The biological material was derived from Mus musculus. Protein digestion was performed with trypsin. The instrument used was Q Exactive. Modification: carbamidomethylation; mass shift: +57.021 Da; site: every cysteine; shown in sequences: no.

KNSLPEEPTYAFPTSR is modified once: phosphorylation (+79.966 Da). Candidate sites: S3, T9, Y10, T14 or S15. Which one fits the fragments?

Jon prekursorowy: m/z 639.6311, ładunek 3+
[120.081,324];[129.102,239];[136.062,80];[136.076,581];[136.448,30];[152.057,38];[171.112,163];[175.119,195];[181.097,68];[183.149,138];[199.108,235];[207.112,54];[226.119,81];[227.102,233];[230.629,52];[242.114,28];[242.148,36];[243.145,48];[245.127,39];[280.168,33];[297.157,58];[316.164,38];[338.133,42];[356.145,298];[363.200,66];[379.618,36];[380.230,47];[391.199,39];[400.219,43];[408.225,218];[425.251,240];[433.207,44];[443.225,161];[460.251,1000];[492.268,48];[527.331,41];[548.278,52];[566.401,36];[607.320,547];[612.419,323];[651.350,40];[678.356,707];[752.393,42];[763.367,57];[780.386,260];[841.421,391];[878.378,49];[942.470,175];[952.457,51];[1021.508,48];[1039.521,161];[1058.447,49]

For y8 at 942.470 and y9 at 1039.521, S3 gives a match and placement on T9 gives none. When tested against y7 at 841.421, y8 at 942.470 and y9 at 1039.521, the placement at S3 holds and the placement at Y10 does not. S3 accounts for y4 at 460.251, y5 at 607.320 and y6 at 678.356, which T14 cannot do. S3 is the site: KNS[Phospho]LPEEPTYAFPTSR.

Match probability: 0.99
Annotated peaks:
120.081,Imm-F
136.076,Imm-Y
171.112,internal-PT-CO
175.119,y1
181.097,internal-PT-H2O
199.108,internal-PT
226.119,b2-NH3
227.102,internal-PE
230.629,y4²⁺
243.145,b2
245.127,y2-NH3
316.164,internal-AFP
338.133,internal-PEE-H2O
356.145,internal-PEE
363.200,y3
425.251,b4-H3PO4
433.207,internal-PTYA
443.225,y4-NH3
460.251,y4
607.320,y5
651.350,b6-H3PO4
678.356,y6
780.386,b7-H3PO4
841.421,y7
942.470,y8
1021.508,y9-H2O
1039.521,y9
1058.447,b9-H2O